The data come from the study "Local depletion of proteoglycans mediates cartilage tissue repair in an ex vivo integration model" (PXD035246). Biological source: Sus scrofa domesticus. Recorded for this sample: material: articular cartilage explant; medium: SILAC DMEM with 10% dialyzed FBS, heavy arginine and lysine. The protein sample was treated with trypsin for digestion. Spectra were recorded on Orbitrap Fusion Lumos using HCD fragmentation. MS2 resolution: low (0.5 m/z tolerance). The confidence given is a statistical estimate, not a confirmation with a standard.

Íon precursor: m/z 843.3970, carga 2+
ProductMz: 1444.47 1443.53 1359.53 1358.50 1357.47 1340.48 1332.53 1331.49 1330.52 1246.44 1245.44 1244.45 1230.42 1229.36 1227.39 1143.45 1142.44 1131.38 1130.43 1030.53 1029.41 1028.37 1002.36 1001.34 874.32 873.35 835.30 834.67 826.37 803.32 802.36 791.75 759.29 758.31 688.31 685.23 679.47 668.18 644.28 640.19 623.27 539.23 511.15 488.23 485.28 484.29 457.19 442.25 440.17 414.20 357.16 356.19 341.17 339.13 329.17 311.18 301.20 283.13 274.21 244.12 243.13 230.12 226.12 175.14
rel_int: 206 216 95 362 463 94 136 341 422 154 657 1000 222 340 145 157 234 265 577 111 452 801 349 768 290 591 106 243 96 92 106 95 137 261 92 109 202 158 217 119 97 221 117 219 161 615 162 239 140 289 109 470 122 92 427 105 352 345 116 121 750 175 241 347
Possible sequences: {"GDGVLNEQDNC(cam)PLVR": "99%"}
Monoisotopic mass: 1684.7839 Da; Error: -2.6 ppm; Bond coverage: 11 of 14; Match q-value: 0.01; Source protein: Cartilage oligomeric matrix protein (COMP, A0A8D2BJ94); Protein positions: 317-331; Residues whose order the peaks leave open: G1-G3, P12-L13
Peak annotations:
- 175.14: y1
- 274.21: y2
- 484.29: y4
- 644.28: y5
- 758.31: y6
- 873.35: y7
- 1001.34: y8
- 1130.43: y9
- 1244.45: y10
- 1357.47: y11
- 679.47: y11(2+)
- 230.12: b3
- 329.17: b4
- 442.25: b5
- 685.23: b7
- 311.18: b4-H2O
- 539.23: b6-NH3
- 668.18: b7-NH3
- 414.20: a5
- 485.28: y4 iso1
- 759.29: y6 iso1
- 874.32: y7 iso1
- 1002.36: y8 iso1
- 1131.38: y9 iso1
- 1245.44: y10 iso1
- 1358.50: y11 iso1